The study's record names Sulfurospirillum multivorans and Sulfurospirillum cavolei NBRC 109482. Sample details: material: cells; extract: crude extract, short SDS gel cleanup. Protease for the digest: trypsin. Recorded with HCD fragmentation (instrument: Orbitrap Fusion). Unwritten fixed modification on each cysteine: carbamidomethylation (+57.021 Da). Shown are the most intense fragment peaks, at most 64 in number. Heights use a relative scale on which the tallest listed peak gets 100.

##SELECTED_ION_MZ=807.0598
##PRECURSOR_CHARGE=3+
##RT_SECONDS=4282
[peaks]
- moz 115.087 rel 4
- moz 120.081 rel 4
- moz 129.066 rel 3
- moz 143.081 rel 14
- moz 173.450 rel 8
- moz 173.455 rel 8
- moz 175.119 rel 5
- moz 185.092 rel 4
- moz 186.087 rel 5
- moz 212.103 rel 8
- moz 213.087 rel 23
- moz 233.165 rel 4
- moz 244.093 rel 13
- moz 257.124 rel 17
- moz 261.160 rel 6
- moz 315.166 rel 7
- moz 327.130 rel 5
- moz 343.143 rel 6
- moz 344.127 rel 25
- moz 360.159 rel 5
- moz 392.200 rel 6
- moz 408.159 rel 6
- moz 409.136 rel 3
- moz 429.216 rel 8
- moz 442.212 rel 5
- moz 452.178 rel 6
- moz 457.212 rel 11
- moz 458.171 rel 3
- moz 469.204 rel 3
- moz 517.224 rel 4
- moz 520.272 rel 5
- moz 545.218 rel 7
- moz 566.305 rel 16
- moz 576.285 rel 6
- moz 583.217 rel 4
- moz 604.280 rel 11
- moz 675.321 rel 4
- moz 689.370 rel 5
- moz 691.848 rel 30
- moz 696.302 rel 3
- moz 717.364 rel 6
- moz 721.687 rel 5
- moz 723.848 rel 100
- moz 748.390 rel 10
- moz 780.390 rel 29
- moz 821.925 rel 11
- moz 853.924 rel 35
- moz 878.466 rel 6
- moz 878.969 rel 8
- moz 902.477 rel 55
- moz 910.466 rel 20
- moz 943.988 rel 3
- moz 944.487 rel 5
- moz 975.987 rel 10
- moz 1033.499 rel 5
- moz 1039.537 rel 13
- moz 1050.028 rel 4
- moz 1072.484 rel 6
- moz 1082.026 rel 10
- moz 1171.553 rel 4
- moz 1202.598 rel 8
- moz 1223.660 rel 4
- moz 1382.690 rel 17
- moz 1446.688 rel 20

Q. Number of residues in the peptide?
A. Residue count: 21.

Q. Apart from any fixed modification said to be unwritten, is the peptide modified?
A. Yes, the peptide carries oxidation on M11.

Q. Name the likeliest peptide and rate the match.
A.
* AANPDMLFLPM(ox)YHPEVSMIAR	0.99

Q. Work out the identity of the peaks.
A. 175.119 is y(1) | 902.477 is y(8) | 1039.537 is y(9) | 520.272 is y(9)^2+ | 1202.598 is y(10) | 675.321 is y(11)^2+ | 1446.688 is y(12) | 723.848 is y(12)^2+ | 780.390 is y(13)^2+ | 853.924 is y(14)^2+ | 910.466 is y(15)^2+ | 975.987 is y(16)^2+ | 1033.499 is y(17)^2+ | 1082.026 is y(18)^2+ | 721.687 is y(18)^3+ | 143.081 is b(2) | 257.124 is b(3) | 469.204 is b(5) | 1382.690 is y(12)-CH4SO | 691.848 is y(12)-CH4SO^2+ | 748.390 is y(13)-CH4SO^2+ | 821.925 is y(14)-CH4SO^2+ | 878.466 is y(15)-CH4SO^2+ | 943.988 is y(16)-CH4SO^2+ | 1050.028 is y(18)-CH4SO^2+ | 452.178 is b(5)-NH3 | 583.217 is b(6)-NH3 | 696.302 is b(7)-NH3 | 115.087 is a(2) | 185.092 is int(PD-CO) | 186.087 is int(AN) | 212.103 is int(NP) | 213.087 is int(PD) | 233.165 is int(LF-CO) | 261.160 is int(LF) | 327.130 is int(NPD) | 344.127 is int(PDM) | 360.159 is int(DML) | 392.200 is int(MLF) | 408.159 is int(PM(ox)Y) | 457.212 is int(PDML) | 458.171 is int(NPDM) | 545.218 is int(PM(ox)YH) | 604.280 is int(PDMLF) | 717.364 is int(PDMLFL) | 120.081 is F immonium | 878.969 is y(15)-CH4SO^2+ iso1 | 944.487 is y(16)-CH4SO^2+ iso1